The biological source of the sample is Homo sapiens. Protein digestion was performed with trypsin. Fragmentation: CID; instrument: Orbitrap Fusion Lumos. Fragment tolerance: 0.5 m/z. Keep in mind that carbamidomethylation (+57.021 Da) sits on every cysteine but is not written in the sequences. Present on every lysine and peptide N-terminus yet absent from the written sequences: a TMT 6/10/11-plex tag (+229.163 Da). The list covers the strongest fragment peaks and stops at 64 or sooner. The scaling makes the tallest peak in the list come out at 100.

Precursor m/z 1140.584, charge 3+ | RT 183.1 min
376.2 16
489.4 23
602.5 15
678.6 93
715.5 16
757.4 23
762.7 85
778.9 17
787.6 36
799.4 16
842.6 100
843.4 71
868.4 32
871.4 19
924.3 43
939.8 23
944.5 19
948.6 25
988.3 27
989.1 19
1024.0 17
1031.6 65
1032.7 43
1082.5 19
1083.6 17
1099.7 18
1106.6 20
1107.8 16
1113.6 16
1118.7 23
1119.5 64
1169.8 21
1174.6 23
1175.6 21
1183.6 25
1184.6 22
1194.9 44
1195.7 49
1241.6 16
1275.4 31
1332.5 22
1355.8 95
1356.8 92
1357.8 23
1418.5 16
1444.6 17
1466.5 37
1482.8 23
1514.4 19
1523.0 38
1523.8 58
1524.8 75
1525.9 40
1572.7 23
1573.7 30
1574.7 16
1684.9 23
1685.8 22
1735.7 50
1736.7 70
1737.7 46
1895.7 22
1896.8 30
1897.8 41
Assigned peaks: 376.2 y(1); 489.4 y(2); 602.5 y(3); 715.5 y(4); 757.4 b(5); 787.6 b(15)^2; 842.6 y(13)^2; 871.4 b(7); 924.3 y(14)^2; 939.8 b(17)-H2O^2; 944.5 y(6); 988.3 y(16)^2 or b(18)-H2O^2; 1024.0 b(19)-H2O^2; 1031.6 y(7); 1032.7 y(7)+i; 1113.6 y(8)-NH3; 1118.7 y(19)^2; 1194.9 b(22)^2; 1241.6 b(11) or y(9)-NH3; 1275.4 y(22)^2; 1332.5 y(24)^2; 1355.8 y(10); 1356.8 y(10)+i; 1418.5 y(26)^2; 1466.5 b(27)^2; 1482.8 y(27)^2; 1523.0 b(28)^2; 1523.8 y(12); 1573.7 b(15); 1574.7 b(15)+i; 1736.7 b(16); 1737.7 b(16)+i; 1896.8 b(17); 1897.8 b(17)+i
Putative IDs:
* LLEGDGGPN(deam)TGGM(ox)GAYCPAPQVSNDLLLK, probability 50%
* LLEGDGGPNTGGM(ox)GAYCPAPQ(deam)VSNDLLLK, probability 25%
* LLEGDGGPNTGGM(ox)GAYCPAPQVSNDLLLK isolated at M+1, probability 15%
Protein match: Trifunctional purine biosynthetic protein adenosine-3 (GART, P22102) | Position in protein: 221-249 | Species: Homo sapiens